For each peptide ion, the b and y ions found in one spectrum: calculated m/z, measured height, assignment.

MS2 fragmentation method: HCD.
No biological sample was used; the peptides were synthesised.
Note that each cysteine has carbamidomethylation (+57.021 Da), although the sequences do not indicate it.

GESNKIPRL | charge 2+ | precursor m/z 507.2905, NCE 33
132.102 2.0 [y1]; 187.071 31.6 [b2]; 274.103 7.7 [b3]; 288.203 4.1 [y2]; 313.721 4.4 [y5²⁺]
370.742 9.2 [y6²⁺]; 385.256 100.0 [y3]; 388.146 2.2 [b4]; 414.259 31.2 [y7²⁺]; 441.743 6.0 [b8²⁺]
478.780 6.3 [y8²⁺]; 498.340 59.5 [y4]; 516.241 2.8 [b5]; 626.435 35.5 [y5]; 629.325 12.5 [b6]
740.478 19.4 [y6]; 827.510 37.6 [y7]

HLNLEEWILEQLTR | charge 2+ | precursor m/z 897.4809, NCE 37
175.119 67.5 [y1]; 251.150 100.0 [b2]; 365.193 21.9 [b3]; 517.309 15.7 [y4]; 759.436 18.7 [y6]
1058.599 43.6 [y8]; 1187.642 17.9 [y9]; 1316.684 31.9 [y10]; 1429.769 15.6 [y11]; 1543.812 43.1 [y12]

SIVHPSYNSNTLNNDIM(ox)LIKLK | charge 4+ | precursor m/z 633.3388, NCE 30
147.113 53.2 [y1]; 201.123 77.1 [b2]; 260.197 39.6 [y2]; 311.171 8.5 [b6²⁺]; 381.251 17.5 [y6²⁺]
388.292 57.0 [y3]; 437.251 58.2 [b4]; 437.793 14.8 [y7²⁺]; 444.264 7.2 [y11³⁺]; 449.725 21.6 [b8²⁺]
493.241 16.0 [b9²⁺]; 501.376 22.6 [y4]; 552.328 26.7 [y9²⁺]; 609.350 100.0 [y10²⁺]; 614.460 31.9 [y5]
621.336 28.5 [b6]; 665.892 80.8 [y11²⁺]; 716.416 66.8 [y12²⁺]; 761.495 49.8 [y6]; 773.437 31.8 [y13²⁺]
784.399 40.1 [b7]; 816.953 17.8 [y14²⁺]; 898.442 50.2 [b8]; 985.474 18.5 [b9]; 989.606 13.4 [y8]
1047.549 18.6 [y18²⁺]; 1099.517 13.0 [b10]; 1217.692 16.7 [y10]